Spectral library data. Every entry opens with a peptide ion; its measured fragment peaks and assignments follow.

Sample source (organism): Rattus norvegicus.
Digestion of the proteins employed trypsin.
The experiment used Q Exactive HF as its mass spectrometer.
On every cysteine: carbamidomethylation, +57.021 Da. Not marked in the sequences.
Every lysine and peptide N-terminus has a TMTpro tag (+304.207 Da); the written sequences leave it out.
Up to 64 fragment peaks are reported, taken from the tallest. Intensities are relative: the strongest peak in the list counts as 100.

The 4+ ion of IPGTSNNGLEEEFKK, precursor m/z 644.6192
110.071	17	?
120.081	11	imm F
143.118	2	?
155.081	3	internal PG
172.072	2	internal NG
230.170	7	?
233.180	5	?
241.082	3	internal EE-H2O
259.092	2	internal EE
305.214	19	cleaved tag
323.225	5	?
388.289	8	?
390.304	22	a(1)
417.295	5	?
418.298	100	b(1)
440.283	5	?
451.320	24	y(1)
457.204	3	internal PGTSN
514.771	4	?
554.221	3	?
571.248	3	internal PGTSNN
572.373	14	b(3)
611.242	4	?
627.415	3	?
628.269	7	?
655.410	4	b(4)-H2O
663.401	7	?
673.421	13	b(4)
679.305	4	?
723.486	4	?
727.500	3	?
742.443	7	b(5)-H2O
760.453	7	b(5)
870.555	4	?
874.495	4	b(6)
874.568	3	?
883.622	13	y(2)
988.538	5	b(7)
999.597	3	?
1003.609	4	?
1026.546	3	?
1030.690	20	y(3)
1045.560	24	b(8)
1128.643	8	?
1131.653	6	?
1141.724	3	y(4)-H2O
1159.634	5	?
1159.734	16	y(4)
1239.671	3	?
1242.682	3	?
1257.684	9	?
1260.694	7	?
1270.770	5	y(5)-H2O
1288.777	25	y(5)
1305.698	3	?
1381.797	3	?
1399.809	10	y(6)-H2O
1417.820	35	y(6)
1430.799	2	?
1435.744	11	?
1530.905	6	y(7)
1572.800	3	?
1587.926	8	y(8)
2781.300	4	?
Probability correct: 99%

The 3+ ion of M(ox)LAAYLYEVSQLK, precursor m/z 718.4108
119.049	1	?
120.081	2	?
136.076	70	imm Y
183.113	2	?
187.108	2	internal VS
197.128	1	?
201.123	2	?
207.113	1	?
216.098	5	internal SQ
230.170	3	?
233.180	2	?
249.160	5	internal YL-CO
265.118	4	internal YE-CO
277.155	6	internal YL
293.113	14	internal YE
297.155	1	?
298.140	2	?
305.214	3	cleaved tag
388.288	2	?
392.181	1	internal YEV
406.197	3	internal LYE
450.317	2	?
451.320	54	y(1)
452.250	4	b(1)
501.335	1	b(2)-CH4SO
564.404	38	y(2)
565.334	6	b(2)
572.373	3	b(3)-CH4SO
636.371	25	b(3)
643.410	7	b(4)-CH4SO
674.453	4	y(3)-H2O
675.435	8	y(3)-NH3
679.413	2	a(4)
692.462	10	y(3)
706.406	1	?
707.408	81	b(4)
726.447	1	?
744.458	2	?
761.484	1	y(4)-H2O
762.468	5	y(4)-NH3
778.481	2	?
779.494	33	y(4)
806.473	11	b(5)-CH4SO
842.475	9	a(5)
861.539	1	y(5)-NH3
869.468	1	?
870.471	100	b(5)
878.562	8	y(5)
919.557	10	b(6)-CH4SO
955.559	2	a(6)
983.555	68	b(6)
989.591	1	y(6)-H2O
1007.606	4	y(6)
1082.621	3	b(7)-CH4SO
1118.623	1	a(7)
1146.618	10	b(7)
1170.668	2	y(7)
1211.663	4	b(8)-CH4SO
1275.662	10	b(8)
Probability correct: 99%

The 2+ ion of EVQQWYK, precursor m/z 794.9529
175.119	3	?
179.169	2	?
230.170	11	?
232.177	3	?
233.180	8	?
246.156	15	?
305.214	9	cleaved tag
356.193	1	internal VQQ
388.287	3	?
406.262	6	a(1)
432.220	15	?
434.256	26	b(1)
451.319	21	y(1)
505.330	3	a(2)
533.325	15	b(2)
561.331	1	?
614.382	23	y(2)
633.388	3	a(3)
651.362	2	?
661.383	20	b(3)
678.409	4	?
693.444	1	?
761.453	5	?
764.447	2	?
785.944	2	parent-H2O++
786.438	5	parent-NH3++
789.441	33	b(4)
800.461	24	y(3)
821.469	1	?
910.509	2	y(4)-H2O
911.494	5	y(4)-NH3
928.519	11	y(4)
931.527	3	?
947.526	9	a(5)
975.520	20	b(5)
998.522	2	?
1003.575	2	?
1021.588	3	?
1038.567	2	?
1039.552	4	y(5)-NH3
1056.579	9	y(5)
1090.607	1	?
1110.590	3	a(6)
1138.583	12	b(6)
1154.644	9	?
1156.594	2	?
1157.584	2	?
1195.587	2	?
1202.606	3	?
1266.659	1	?
1276.662	3	?
1284.690	6	?
1356.721	6	?
1359.732	5	?
1362.688	6	?
1364.695	6	?
1410.734	9	?
1413.749	14	?
1427.757	78	?
1431.771	86	?
1455.756	1	?
1458.761	4	?
1522.819	13	?
1588.895	100	parent
Probability correct: 99%

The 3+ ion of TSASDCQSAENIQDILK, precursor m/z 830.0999
110.071	21	?
120.081	9	?
148.060	12	?
159.076	8	internal SA
175.119	8	?
187.071	11	?
198.087	9	?
200.139	10	?
205.082	11	?
214.071	7	?
226.082	8	internal EN-H2O
230.170	13	?
233.180	10	?
244.093	19	internal EN
259.092	9	?
298.103	9	?
305.215	16	cleaved tag
316.114	9	?
323.225	17	?
357.177	14	internal ENI
388.289	8	?
406.262	12	b(1)
451.320	96	y(1)
493.294	11	b(2)
564.332	33	b(3)
564.404	100	y(2)
583.305	8	?
651.364	29	b(4)
677.489	35	y(3)
712.348	18	?
717.422	24	?
748.379	12	b(5)-H2O
766.390	70	b(5)
783.417	9	?
792.515	46	y(4)
802.503	10	?
835.411	13	?
841.390	58	?
898.427	8	a(6)
902.563	11	y(5)-H2O
903.549	16	y(5)-NH3
920.574	44	y(5)
926.421	45	b(6)
940.458	23	?
963.471	8	?
997.480	37	?
1025.483	12	?
1033.658	9	y(6)
1054.479	49	b(7)
1096.549	9	?
1105.486	9	?
1123.500	59	b(8)-H2O
1141.512	52	b(8)
1194.537	26	b(9)-H2O
1212.549	21	b(9)
1280.599	9	?
1341.592	27	b(10)
1455.632	20	b(11)
1568.718	32	b(12)
1658.866	27	?
1660.795	22	?
1679.765	10	b(13)-NH3
2116.205	8	?
2488.498	16	?
Probability correct: 99%

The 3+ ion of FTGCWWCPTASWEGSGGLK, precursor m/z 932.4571
159.092	90	imm W
171.113	6	internal GL
181.097	12	internal PT-H2O
187.086	7	?
199.108	8	internal PT
204.113	4	?
230.170	6	?
233.180	5	?
246.124	4	internal SW-CO
252.134	11	internal PTA-H2O
270.145	6	internal PTA
274.119	7	internal SW
305.214	7	cleaved tag
316.129	4	internal WE
339.166	11	?
341.128	10	internal CPT-H2O
347.117	4	internal CW
357.177	9	internal PTAS
359.138	7	internal CPT
388.289	4	?
412.165	4	?
451.320	61	y(1)
452.283	15	b(1)
499.197	4	?
515.261	3	?
553.331	10	b(2)
564.404	17	y(2)
610.352	11	b(3)
621.425	27	y(3)
672.299	5	internal PTASWE
678.447	43	y(4)
679.374	11	?
742.388	13	a(4)
765.479	23	y(5)
770.382	71	b(4)
804.490	6	y(6)-H2O
822.500	80	y(6)
865.453	13	?
928.466	30	a(5)
951.543	39	y(7)
956.461	100	b(5)
969.493	8	?
1013.483	12	?
1025.481	5	?
1051.532	4	?
1082.505	8	?
1114.547	29	a(6)
1137.623	18	y(8)
1142.541	61	b(6)
1159.567	4	?
1173.513	19	?
1206.643	3	y(9)-H2O
1211.562	12	?
1224.655	21	y(9)
1274.577	21	a(7)
1295.692	6	y(10)
1302.572	56	b(7)
1475.782	5	y(12)-H2O
1493.792	19	y(12)
1500.672	3	b(9)
1531.787	3	?
1640.731	4	b(11)-H2O
1826.809	3	b(12)-H2O
2797.580	8	?
Probability correct: 99%

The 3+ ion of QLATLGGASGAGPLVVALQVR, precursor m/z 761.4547
120.081	8	?
155.081	11	internal GP
171.113	5	internal LG
175.119	12	y(1)
183.149	15	internal PL-CO
198.087	5	?
211.144	14	internal PL
222.124	5	?
228.134	7	internal QV
255.109	6	?
268.165	10	internal GPL
273.119	5	internal GGAS
305.214	7	cleaved tag
310.211	8	internal PLV
323.225	5	?
339.239	5	?
367.232	5	internal GPLV
402.246	8	y(3)
433.273	24	b(1)
451.319	7	?
515.330	12	y(4)
546.357	29	b(2)
586.367	33	y(5)
617.394	60	b(3)
665.394	6	?
674.414	6	?
677.431	6	?
685.436	73	y(6)
700.431	60	b(4)-H2O
718.442	100	b(4)
764.462	5	?
784.504	50	y(7)
785.522	10	?
803.532	4	a(5)
811.378	13	?
813.515	37	b(5)-H2O
831.526	39	b(5)
845.578	8	?
870.537	6	b(6)-H2O
888.547	53	b(6)
897.587	15	y(8)
927.557	8	b(7)-H2O
945.568	47	b(7)
985.578	7	?
994.640	84	y(9)
1016.606	22	b(8)
1051.662	98	y(10)
1085.627	5	b(9)-H2O
1103.637	8	b(9)
1122.699	25	y(11)
1142.649	8	b(10)-H2O
1151.709	5	?
1160.657	7	b(10)
1179.720	45	y(12)
1231.697	11	b(11)
1266.753	38	y(13)
1288.718	15	b(12)
1337.789	5	y(14)
1360.865	7	?
1364.876	8	?
1394.810	7	y(15)
1451.833	13	y(16)
1476.891	5	?
1522.000	20	?
Probability correct: 99%